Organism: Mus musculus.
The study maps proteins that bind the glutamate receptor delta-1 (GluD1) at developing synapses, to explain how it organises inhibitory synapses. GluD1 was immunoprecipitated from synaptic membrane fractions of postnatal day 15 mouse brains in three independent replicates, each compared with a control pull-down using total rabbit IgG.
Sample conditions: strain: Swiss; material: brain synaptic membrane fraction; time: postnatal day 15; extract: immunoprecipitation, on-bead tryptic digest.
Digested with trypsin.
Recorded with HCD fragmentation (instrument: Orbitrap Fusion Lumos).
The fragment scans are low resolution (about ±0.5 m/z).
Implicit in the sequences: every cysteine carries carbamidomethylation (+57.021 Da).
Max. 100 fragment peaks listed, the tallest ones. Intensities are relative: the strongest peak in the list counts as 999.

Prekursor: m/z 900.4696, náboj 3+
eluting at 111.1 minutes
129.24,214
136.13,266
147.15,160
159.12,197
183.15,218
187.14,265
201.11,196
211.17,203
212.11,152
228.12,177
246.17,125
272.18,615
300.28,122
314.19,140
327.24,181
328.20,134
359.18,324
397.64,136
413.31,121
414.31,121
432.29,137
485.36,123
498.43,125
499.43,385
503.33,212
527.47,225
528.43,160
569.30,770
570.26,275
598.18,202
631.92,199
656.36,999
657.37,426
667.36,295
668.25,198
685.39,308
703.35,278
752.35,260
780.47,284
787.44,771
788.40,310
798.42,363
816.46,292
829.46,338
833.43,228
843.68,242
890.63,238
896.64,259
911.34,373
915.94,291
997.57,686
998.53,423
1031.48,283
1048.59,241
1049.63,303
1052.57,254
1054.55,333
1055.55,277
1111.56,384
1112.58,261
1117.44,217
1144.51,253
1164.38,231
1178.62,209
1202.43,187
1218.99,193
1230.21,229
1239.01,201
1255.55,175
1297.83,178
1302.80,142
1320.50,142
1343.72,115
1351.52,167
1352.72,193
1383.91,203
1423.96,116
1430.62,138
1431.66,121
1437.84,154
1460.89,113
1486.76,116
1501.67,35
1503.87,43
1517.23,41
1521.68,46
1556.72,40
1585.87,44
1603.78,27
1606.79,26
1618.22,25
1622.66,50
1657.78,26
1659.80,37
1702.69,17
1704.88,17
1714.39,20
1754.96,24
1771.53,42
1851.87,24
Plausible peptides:
- SASVSALSLIITADDGSGGPLMSPLSPR	99%
Modifications: none; Theoretical neutral mass: 2698.3847 Da; Bonds covered: 18 of 27; Stretches of unproven order: S1-A2, V4-S5, L7-S8, A13-D15, P20-L21, P24-L25, P27-R28
Marked peaks: y2 (272.18); y3 (359.18); y5 (569.30); y6 (656.36); y7 (787.44); y9 (997.57); y9^2 (499.43); y10 (1054.55); y11 (1111.56); y13 (1255.55); y16 (1556.72); y17 (1657.78); y17^2 (829.46); b2 (159.12); b3 (246.17); b5 (432.29); b6 (503.33); b8 (703.35); b9 (816.46); b16 (1501.67); y27-18^2 (1297.83); b3-18 (228.12); b4-18 (327.24); b8-18 (685.39); b9-18 (798.42); y5 M+1 (570.26); y6 M+1 (657.37); y7 M+1 (788.40); y9 M+1 (998.53); y10 M+1 (1055.55); y11 M+1 (1112.58)